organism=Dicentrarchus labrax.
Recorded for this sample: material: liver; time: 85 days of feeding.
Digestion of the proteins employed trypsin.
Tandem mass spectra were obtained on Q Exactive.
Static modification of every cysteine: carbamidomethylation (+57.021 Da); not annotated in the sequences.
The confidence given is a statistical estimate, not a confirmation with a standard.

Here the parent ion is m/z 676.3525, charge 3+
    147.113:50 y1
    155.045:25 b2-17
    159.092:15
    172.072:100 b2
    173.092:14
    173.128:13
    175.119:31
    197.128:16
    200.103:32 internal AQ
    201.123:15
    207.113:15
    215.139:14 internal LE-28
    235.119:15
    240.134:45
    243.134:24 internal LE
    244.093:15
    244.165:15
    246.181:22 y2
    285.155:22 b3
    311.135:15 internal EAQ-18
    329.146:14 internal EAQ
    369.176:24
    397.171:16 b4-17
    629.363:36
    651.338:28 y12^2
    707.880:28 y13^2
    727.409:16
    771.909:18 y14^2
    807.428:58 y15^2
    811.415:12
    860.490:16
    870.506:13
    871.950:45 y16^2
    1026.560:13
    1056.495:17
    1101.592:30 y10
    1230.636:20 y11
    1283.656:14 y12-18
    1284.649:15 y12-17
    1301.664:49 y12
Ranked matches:
#1 GNLEAQIAEAEERGELAVK 0.99
Elemental formula: C85H143N25O32
Calculated monoisotopic mass: 2026.0331 Da
Intensity explained: 64%
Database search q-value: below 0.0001
Protein match: Keratin 5 (krt5, A0A8P4GLL7)
Position in protein: 401-419
Organism: Dicentrarchus labrax
Precursor neutral mass: 2026.036 Da